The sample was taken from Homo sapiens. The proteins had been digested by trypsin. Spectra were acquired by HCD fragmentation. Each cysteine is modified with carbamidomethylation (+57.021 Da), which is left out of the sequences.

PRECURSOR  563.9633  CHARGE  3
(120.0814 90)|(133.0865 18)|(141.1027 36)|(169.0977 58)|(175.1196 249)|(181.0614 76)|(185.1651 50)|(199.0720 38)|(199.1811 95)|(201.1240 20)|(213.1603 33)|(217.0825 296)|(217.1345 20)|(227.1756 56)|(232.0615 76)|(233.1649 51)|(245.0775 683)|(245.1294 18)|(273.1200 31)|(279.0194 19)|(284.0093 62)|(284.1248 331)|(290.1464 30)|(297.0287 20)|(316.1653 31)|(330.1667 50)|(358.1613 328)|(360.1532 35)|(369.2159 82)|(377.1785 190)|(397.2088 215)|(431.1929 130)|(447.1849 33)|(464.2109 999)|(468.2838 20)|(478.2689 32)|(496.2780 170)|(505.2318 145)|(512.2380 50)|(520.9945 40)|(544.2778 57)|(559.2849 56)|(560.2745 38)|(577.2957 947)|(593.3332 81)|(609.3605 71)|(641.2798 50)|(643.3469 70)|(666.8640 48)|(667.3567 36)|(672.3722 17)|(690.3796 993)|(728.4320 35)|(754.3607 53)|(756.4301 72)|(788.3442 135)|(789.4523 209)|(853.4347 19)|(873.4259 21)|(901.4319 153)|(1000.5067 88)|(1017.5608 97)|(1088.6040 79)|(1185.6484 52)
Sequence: DEIFPADLVLLSSDR - 99%
Chemical formula: C75H120N18O26 | Protein's organism: Homo sapiens | Measured neutral mass: 1688.868 Da | Stretches of unproven order: D1-E2
Peak labels: Imm-F = 120.0814, int(PA-CO) = 141.1027, int(PA) = 169.0977, y1 = 175.1196, int(LV-CO) = 185.1651, int(LL-CO) = 199.1811, int(LS) = 201.1240, int(LV) = 213.1603, a2 = 217.0825, int(FP-CO) = 217.1345, int(LL) = 227.1756, b2 = 245.0775, int(FP) = 245.1294, y2-NH3 = 273.1200, int(PAD) = 284.1248, y2 = 290.1464, int(FPA) = 316.1653, a3 = 330.1667, b3 = 358.1613, y3-NH3 = 360.1532, y3 = 377.1785, int(PADL) = 397.2088, int(FPAD) = 431.1929, y4-NH3 = 447.1849, y4 = 464.2109, int(PADLV) = 496.2780, b4 = 505.2318, y5-H2O = 559.2849, y5-NH3 = 560.2745, y5 = 577.2957, y11²⁺ = 593.3332, int(PADLVL) = 609.3605, y12²⁺ = 666.8640, y6-H2O = 672.3722, y6 = 690.3796, b7 = 788.3442, y7 = 789.4523, b8 = 901.4319, b9 = 1000.5067, y9 = 1017.5608, y10 = 1088.6040, y11 = 1185.6484